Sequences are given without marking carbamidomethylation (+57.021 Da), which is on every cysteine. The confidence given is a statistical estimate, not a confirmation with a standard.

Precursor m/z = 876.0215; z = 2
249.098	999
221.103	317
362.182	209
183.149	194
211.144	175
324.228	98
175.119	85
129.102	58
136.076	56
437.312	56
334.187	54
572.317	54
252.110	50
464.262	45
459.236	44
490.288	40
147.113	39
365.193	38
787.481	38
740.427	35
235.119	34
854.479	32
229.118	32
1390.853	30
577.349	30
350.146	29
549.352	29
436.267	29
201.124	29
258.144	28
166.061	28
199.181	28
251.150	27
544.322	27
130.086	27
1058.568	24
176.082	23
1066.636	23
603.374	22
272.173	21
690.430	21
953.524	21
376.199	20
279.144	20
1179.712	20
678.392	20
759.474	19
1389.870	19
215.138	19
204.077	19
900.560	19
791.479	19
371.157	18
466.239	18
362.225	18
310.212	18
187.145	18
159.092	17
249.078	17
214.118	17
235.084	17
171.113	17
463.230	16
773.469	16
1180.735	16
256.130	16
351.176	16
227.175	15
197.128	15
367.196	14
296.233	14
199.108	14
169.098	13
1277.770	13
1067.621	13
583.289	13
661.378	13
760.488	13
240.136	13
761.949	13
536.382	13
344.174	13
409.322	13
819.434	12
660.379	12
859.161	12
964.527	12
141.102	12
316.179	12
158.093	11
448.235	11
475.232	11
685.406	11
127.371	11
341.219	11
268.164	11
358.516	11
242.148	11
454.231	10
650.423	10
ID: (-17.03)-QHLPIILVNHLTLEK (confidence 99%)
Chemical formula: C82H135N21O21
Error: +8.2 ppm
Bond coverage: 11 of 14
From protein: PPM-type phosphatase domain-containing protein (CHLRE_01g030200v5, A8HQG8)
Residues: 200-214
Organism: Chlamydomonas reinhardtii
Residues the ladder does not order: Q1-H2, T12-E14
Annotated peaks: y1-H2O at 129.102; y1-NH3 at 130.086; y1 at 147.113; LP-CO internal at 183.149; LT-CO internal at 187.145; LT-H2O internal at 197.128; II-CO internal at 199.181; LP internal at 211.144; VN internal at 214.118; LT internal at 215.138; a2 at 221.103; II internal at 227.175; b2 at 249.098; HL internal at 251.150; NH internal at 252.110; y2-H2O at 258.144; LPI internal at 324.228; a3 at 334.187; b3-H2O at 344.174; VNH internal at 351.176; b3 at 362.182; NHL internal at 365.193; LPII internal at 437.312; b4 at 459.236; LVNH internal at 464.262; NHLT internal at 466.239; y4 at 490.288; PIILV internal at 536.382; a5 at 544.322; b5 at 572.317; y5 at 603.374; PIILVN internal at 650.423; b6 at 685.406; y6 at 740.427; y7 at 854.479; y8 at 953.524; y9 at 1066.636; y10 at 1179.712; y12 at 1389.870

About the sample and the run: The biological source of the sample is Chlamydomonas reinhardtii. The sample: strain: M32; genotype: wild type; material: isolated cilia. Protein digestion was performed with trypsin. For these measurements the instrument was Q Exactive HF and fragmentation was done by HCD.